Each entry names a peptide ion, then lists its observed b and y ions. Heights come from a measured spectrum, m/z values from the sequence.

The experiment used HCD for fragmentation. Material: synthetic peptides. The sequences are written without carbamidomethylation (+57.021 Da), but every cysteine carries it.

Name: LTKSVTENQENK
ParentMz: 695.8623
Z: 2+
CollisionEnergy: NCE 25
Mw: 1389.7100
mz: [147.113,215.139,261.156,343.234,430.266,529.334,588.796,632.300,639.320,761.342,862.390,961.458,1048.491,1130.569,1176.585]
rel: [5,6,17,12,7,19,100,14,36,22,54,29,71,13,6]
assignment: ["y1","b2","y2","b3","b4","b5","y10(2+)","y5","y11(2+)","y6","y7","y8","y9","b10","y10"]

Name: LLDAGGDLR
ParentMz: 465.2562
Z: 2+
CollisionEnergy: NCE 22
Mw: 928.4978
mz: [175.119,227.175,288.203,294.659,342.202,352.172,403.230,408.714,413.239,460.251,470.261,517.273,527.282,588.310,642.309,703.337,755.393,816.421]
rel: [1,50,13,1,18,2,1,5,5,5,1,24,1,19,2,100,1,8]
assignment: ["y1","b2","y2","y6(2+)","b3","y7(2+)","y3","y8(2+)","b4","y4","b5","y5","b6","y6","b7","y7","b8","y8"]

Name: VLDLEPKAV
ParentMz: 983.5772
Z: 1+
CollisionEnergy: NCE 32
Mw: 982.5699
mz: [213.160,317.218,328.187,414.271,441.271,543.314,570.313,656.398,771.425,866.498,884.509]
rel: [5,10,34,100,6,3,6,5,3,14,3]
assignment: ["b2","y3","b3","y4","b4","y5","b5","y6","y7","b8","y8"]

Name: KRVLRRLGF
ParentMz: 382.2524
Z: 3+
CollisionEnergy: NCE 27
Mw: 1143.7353
mz: [166.086,223.108,285.203,324.701,327.232,381.243,384.272,405.283,430.777,492.293,508.827]
rel: [100,27,10,11,40,8,27,23,72,22,12]
assignment: ["y1","y2","b2","y5(2+)","b5(2+)","y6(2+)","b3","b6(2+)","y7(2+)","y4","y8(2+)"]